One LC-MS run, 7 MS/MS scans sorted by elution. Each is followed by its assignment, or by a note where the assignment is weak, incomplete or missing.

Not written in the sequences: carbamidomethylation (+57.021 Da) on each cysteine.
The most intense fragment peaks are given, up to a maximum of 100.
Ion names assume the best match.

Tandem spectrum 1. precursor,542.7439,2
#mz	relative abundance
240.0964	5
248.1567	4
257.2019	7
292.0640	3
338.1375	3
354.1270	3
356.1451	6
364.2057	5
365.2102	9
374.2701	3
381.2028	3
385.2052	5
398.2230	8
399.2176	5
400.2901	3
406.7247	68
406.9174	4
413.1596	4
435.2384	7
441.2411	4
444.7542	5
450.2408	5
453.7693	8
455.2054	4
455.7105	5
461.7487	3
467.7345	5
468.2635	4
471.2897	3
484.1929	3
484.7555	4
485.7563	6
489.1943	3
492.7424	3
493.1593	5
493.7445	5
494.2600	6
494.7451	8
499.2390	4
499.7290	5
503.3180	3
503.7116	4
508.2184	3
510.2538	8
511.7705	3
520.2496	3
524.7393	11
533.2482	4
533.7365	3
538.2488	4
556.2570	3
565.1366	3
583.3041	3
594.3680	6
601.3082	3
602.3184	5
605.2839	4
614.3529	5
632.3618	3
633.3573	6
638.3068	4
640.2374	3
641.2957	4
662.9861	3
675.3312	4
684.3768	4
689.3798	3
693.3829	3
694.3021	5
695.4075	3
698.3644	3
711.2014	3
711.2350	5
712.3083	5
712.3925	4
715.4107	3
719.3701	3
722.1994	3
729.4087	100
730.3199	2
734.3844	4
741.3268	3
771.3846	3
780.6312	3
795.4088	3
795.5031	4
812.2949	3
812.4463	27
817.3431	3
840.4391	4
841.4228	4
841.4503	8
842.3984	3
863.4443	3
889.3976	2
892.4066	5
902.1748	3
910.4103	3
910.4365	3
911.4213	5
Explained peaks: {"374.2701": "y3", "503.3180": "y4", "632.3618": "y5", "729.4087": "y6", "365.2102": "y6++", "910.4365": "y7", "455.7105": "y7++", "499.2390": "y8++", "711.2350": "b6", "614.3529": "y5-H2O", "712.3925": "y6-NH3", "812.4463": "y7-H3PO4", "892.4066": "y7-H2O", "406.7247": "y7-H3PO4++", "450.2408": "y8-H3PO4++", "712.3083": "b7-H3PO4", "533.7365": "precursor-H2O++", "356.1451": "internal PEE", "583.3041": "internal PEEVK"}
Possible peptides:
1. SST(ph)PEEVKK - firm
Chemical formula: C42H74N11O20P; Observed mass: 1083.473 Da

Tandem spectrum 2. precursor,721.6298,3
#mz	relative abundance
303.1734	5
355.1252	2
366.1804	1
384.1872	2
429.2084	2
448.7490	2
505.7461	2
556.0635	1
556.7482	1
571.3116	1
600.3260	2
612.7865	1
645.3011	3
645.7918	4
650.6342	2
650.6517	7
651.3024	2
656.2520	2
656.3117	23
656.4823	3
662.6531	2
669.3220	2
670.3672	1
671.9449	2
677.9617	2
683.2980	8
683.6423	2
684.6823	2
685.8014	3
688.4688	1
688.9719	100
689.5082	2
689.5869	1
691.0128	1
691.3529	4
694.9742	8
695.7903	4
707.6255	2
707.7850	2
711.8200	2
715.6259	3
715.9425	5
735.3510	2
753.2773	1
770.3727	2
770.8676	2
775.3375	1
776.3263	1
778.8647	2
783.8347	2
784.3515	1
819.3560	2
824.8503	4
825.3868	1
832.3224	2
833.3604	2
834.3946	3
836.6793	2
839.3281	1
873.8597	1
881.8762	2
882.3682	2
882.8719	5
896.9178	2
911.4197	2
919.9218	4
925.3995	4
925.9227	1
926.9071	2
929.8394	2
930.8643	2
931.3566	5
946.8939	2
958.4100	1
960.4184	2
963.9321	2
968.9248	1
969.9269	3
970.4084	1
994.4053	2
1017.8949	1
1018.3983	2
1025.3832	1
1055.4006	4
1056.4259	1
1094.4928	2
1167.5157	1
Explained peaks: {"303.1734": "y2", "775.3375": "y6", "1055.4006": "y8", "832.3224": "y13++", "1017.8949": "y17++", "429.2084": "b4", "930.8643": "b16++", "968.9248": "y17-H3PO4++", "819.3560": "b8-H2O", "505.7461": "b10-H3PO4++", "645.7918": "b12-H3PO4++", "881.8762": "b16-H3PO4++", "688.9719": "precursor-H3PO4+++", "715.6259": "precursor-H2O+++", "1018.3983": "y17++ 13C"}
Possible peptides:
1. KGNEAVAS(ph)RDLS(ph)ENNDQR - good
Chemical formula: C78H133N29O39P2; Observed mass: 2161.868 Da

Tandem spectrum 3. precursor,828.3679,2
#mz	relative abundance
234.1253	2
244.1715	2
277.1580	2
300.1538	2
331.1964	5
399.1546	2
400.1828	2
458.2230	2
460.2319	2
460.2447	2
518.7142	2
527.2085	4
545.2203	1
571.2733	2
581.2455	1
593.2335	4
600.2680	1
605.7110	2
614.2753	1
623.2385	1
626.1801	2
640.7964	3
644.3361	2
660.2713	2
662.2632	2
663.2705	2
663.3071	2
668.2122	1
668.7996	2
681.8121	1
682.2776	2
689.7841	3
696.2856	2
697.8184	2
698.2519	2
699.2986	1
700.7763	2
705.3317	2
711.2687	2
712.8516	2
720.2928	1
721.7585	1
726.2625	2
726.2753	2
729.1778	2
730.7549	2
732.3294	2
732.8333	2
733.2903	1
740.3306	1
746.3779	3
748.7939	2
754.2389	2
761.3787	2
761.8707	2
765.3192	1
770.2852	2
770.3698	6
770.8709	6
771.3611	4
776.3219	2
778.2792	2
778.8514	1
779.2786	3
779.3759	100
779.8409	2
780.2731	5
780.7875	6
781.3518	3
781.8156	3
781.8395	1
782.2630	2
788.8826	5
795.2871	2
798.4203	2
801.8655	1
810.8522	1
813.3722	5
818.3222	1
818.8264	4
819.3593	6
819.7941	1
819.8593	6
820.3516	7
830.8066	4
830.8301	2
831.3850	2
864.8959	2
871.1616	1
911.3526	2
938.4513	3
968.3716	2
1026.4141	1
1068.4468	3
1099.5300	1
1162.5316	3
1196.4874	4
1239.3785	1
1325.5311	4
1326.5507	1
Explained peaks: {"331.1964": "y3", "460.2447": "y4", "1162.5316": "y11", "581.2455": "b5", "911.3526": "b8", "968.3716": "b9", "1196.4874": "b11", "1325.5311": "b12", "663.2705": "b12++", "571.2733": "y5-H2O", "813.3722": "b8-H3PO4", "614.2753": "b12-H3PO4++", "779.3759": "precursor-H3PO4++", "819.3593": "precursor-H2O++", "819.8593": "precursor-NH3++", "400.1828": "internal NEGV"}
Possible peptides:
1. RGIS(ph)SSNEGVEEPSK - tentative
2. RGISS(ph)SNEGVEEPSK - speculative
3. RGISSS(ph)NEGVEEPSK - speculative
Localization is not certain.
Observed mass: 1654.721 Da

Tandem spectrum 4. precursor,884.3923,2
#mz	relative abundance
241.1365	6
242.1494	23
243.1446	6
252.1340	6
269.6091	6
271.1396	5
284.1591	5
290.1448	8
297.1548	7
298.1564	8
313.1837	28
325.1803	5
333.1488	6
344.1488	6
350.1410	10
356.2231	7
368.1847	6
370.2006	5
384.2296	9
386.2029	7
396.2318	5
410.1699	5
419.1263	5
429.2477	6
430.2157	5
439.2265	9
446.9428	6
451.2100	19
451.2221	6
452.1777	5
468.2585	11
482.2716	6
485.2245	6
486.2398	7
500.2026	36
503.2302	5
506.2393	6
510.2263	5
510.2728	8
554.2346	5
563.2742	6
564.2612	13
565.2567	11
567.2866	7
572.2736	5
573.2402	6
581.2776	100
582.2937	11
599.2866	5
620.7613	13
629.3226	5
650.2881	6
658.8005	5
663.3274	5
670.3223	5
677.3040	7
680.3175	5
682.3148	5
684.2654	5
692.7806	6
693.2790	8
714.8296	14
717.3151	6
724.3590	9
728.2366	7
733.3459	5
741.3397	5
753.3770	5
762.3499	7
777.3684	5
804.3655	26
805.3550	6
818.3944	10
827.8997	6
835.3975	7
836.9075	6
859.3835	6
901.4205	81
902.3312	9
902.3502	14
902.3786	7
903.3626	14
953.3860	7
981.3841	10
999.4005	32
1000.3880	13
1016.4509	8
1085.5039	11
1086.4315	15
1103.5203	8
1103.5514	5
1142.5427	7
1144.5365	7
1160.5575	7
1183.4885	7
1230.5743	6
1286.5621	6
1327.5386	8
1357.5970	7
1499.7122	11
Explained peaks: {"290.1448": "y2", "581.2776": "y5", "902.3502": "y8", "999.4005": "y9", "500.2026": "y9++", "1086.4315": "y10", "1183.4885": "y11", "620.7613": "y12++", "1327.5386": "y13", "692.7806": "y14++", "242.1494": "b3", "313.1837": "b4", "804.3655": "y8-H3PO4", "901.4205": "y9-H3PO4", "981.3841": "y9-H2O", "1085.5039": "y11-H3PO4", "684.2654": "y14-NH3++", "714.8296": "y16-H3PO4++", "567.2866": "b8-H2O", "835.3975": "precursor-H3PO4++", "252.1340": "internal PPG", "271.1396": "internal AAAG", "693.2790": "y14++ 13C"}
Possible peptides:
1. VAAAAGSGPSPPGS(ph)PGHDR - firm
Chemical formula: C70H111N24O28P; Observed mass: 1766.770 Da

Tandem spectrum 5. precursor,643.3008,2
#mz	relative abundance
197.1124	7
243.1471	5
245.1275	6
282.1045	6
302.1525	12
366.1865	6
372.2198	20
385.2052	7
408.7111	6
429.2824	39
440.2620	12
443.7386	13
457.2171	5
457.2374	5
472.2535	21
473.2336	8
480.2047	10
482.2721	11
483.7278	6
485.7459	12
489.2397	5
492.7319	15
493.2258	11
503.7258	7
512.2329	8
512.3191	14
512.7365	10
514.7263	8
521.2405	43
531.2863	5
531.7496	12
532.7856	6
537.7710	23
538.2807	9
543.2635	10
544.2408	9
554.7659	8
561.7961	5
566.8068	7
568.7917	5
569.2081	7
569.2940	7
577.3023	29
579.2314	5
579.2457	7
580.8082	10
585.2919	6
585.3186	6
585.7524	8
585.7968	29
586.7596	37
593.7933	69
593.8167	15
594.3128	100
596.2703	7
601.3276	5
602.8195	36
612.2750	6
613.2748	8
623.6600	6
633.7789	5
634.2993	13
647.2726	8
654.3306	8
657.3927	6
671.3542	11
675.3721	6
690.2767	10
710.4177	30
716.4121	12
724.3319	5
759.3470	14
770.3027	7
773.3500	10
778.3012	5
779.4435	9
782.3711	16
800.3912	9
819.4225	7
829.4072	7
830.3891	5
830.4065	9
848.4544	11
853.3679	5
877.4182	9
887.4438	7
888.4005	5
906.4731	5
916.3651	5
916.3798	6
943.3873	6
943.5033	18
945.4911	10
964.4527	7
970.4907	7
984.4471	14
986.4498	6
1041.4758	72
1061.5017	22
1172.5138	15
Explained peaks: {"429.2824": "y4", "773.3500": "y6", "984.4471": "y8", "492.7319": "y8++", "1041.4758": "y9", "521.2405": "y9++", "1172.5138": "y10", "586.7596": "y10++", "245.1275": "b2", "302.1525": "b3", "512.3191": "y5-H3PO4", "675.3721": "y6-H3PO4", "443.7386": "y8-H3PO4++", "483.7278": "y8-H2O++", "943.5033": "y9-H3PO4", "472.2535": "y9-H3PO4++", "512.2329": "y9-H2O++", "512.7365": "y9-NH3++", "537.7710": "y10-H3PO4++", "759.3470": "b7-H3PO4", "594.3128": "precursor-H3PO4++", "634.2993": "precursor-H2O++"}
Possible peptides:
1. IMGPNYT(ph)PGKK - firm
Chemical formula: C54H89N14O18PS; Observed mass: 1284.587 Da

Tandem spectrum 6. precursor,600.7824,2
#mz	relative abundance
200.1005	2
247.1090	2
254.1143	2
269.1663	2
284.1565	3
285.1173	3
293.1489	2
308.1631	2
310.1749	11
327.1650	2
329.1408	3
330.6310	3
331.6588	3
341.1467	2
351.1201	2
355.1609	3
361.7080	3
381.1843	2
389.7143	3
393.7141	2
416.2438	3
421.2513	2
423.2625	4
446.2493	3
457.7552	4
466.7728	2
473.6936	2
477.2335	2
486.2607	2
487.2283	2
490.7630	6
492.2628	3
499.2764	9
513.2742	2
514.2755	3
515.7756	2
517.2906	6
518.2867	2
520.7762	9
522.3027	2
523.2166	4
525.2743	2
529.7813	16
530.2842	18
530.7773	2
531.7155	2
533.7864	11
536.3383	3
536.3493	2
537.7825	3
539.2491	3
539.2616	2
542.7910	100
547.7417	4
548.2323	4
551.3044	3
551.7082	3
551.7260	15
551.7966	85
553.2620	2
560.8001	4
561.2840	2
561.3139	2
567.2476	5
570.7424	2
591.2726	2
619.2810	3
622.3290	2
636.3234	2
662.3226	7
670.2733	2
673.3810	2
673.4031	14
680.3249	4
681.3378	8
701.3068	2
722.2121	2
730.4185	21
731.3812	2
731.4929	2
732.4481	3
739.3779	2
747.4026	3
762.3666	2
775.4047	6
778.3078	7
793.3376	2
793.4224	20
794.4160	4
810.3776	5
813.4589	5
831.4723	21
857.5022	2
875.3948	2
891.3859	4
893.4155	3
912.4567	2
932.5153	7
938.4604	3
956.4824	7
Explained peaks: {"310.1749": "y2", "423.2625": "y3", "536.3493": "y4", "673.4031": "y5", "730.4185": "y6", "831.4723": "y7", "416.2438": "y7++", "932.5153": "y8", "466.7728": "y8++", "517.2906": "y9++", "778.3078": "b7", "891.3859": "b8", "293.1489": "y2-NH3", "813.4589": "y7-H2O", "457.7552": "y8-H2O++", "567.2476": "b6-H3PO4", "680.3249": "b7-H3PO4", "793.4224": "b8-H3PO4", "956.4824": "b9-H3PO4", "551.7966": "precursor-H3PO4++"}
Possible peptides:
1. S(ph)TTTGHLIYK - good
Chemical formula: C50H82N13O19P; Observed mass: 1199.550 Da

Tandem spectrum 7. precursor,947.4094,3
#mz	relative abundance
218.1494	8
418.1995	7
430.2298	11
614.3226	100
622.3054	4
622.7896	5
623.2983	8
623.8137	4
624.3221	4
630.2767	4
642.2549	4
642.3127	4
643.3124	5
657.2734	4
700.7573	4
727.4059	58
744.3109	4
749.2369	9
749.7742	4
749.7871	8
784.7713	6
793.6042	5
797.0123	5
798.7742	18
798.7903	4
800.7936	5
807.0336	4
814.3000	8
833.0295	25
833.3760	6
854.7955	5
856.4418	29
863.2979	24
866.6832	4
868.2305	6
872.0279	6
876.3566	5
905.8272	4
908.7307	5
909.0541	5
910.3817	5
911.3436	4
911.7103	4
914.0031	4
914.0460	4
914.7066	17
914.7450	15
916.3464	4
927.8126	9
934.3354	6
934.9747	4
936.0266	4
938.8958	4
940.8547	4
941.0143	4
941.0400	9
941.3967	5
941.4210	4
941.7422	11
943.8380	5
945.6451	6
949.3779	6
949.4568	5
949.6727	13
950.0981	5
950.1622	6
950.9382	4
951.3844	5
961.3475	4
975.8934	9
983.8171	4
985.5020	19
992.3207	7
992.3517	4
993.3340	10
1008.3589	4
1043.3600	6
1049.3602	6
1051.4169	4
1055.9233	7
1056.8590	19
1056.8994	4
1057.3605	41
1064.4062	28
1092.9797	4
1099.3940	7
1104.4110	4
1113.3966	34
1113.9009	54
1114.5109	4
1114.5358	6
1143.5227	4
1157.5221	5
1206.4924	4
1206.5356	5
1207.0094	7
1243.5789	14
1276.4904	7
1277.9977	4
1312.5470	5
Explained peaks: {"218.1494": "y2", "430.2298": "y4", "642.3127": "y6", "623.8137": "y11++", "657.2734": "b6", "910.3817": "b15++", "914.7450": "precursor-H3PO4+++", "941.4210": "precursor-H2O+++", "941.7422": "precursor-NH3+++"}
Possible peptides:
1. IDDPTDS(ph)KPEDWDKPEHIPDPDAK - good
2. IDDPT(ph)DSKPEDWDKPEHIPDPDAK - speculative
Localization is not certain.
Chemical formula: C120H179N30O48P; Observed mass: 2839.206 Da

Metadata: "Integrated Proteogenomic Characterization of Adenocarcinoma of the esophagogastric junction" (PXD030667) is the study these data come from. organism=Homo sapiens. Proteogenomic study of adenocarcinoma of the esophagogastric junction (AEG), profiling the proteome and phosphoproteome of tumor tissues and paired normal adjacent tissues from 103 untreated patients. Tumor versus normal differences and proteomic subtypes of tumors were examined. Protein cleavage by trypsin. Note that the instrument was autoflex.